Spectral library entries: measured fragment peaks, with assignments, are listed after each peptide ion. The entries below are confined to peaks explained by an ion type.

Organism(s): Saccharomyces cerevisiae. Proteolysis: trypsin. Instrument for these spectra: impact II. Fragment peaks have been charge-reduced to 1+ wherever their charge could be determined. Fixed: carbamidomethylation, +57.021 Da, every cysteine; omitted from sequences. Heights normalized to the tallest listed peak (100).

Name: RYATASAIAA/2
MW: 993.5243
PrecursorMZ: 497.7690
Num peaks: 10
391.2076 4 b3+
453.2447 5 b9++
474.2427 4 b4-H2O+
563.2885 5 b5+
632.3134 25 b6-H2O+
650.3238 28 b6+
693.3705 34 a7+
721.3611 100 b7+
806.4529 38 a8+
834.4410 28 b8+
Confidence: 99%